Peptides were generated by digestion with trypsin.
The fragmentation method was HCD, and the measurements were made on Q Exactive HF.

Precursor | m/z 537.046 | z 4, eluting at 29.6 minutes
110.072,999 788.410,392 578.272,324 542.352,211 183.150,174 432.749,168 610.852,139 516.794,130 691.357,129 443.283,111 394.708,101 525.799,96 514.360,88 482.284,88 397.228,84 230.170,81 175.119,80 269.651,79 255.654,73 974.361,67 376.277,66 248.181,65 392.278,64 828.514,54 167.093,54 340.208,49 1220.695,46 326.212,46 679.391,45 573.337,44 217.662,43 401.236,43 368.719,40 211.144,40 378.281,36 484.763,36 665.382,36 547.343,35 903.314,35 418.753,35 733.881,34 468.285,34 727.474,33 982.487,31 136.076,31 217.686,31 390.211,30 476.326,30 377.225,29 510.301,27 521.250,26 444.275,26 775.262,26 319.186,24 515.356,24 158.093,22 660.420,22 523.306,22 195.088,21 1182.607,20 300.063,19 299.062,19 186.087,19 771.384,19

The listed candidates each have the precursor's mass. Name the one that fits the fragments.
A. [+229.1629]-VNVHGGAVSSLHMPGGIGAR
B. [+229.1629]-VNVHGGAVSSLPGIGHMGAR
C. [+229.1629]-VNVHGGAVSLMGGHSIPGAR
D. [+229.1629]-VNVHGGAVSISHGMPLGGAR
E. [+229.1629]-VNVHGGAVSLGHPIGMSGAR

E, that is, [+229.1629]-VNVHGGAVSLGHPIGMSGAR. Matching the b and y ions to the spectrum gives 11 for A, 11 for B, 12 for C, 13 for D and 21 for E.

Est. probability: 99%
Marked peaks: 110.07 (imm. H), 788.41 (y8), 578.27 (y6), 542.35 (b3), 183.15 (internal-PI-28), 432.75 (b7^2+), 610.85 (b11^2+), 516.79 (b9-18^2+), 691.36 (y7), 443.28 (b2), 394.71 (y8^2+), 525.80 (b9^2+), 514.36 (a3), 482.28 (b8^2+), 397.23 (b6^2+), 230.17 (whole tag), 175.12 (y1), 167.09 (internal-HG-28), 340.21 (b4^2+), 1220.70 (b11), 573.34 (b10-18^2+), 368.72 (b5^2+), 211.14 (internal-PI), 733.88 (y16^2+), 982.49 (y10), 390.21 (y4), 521.25 (y5), 158.09 (y1-17), 523.31 (b14^3+), 195.09 (internal-HG), 1182.61 (y12), 186.09 (internal-GGA), 771.38 (y8-17)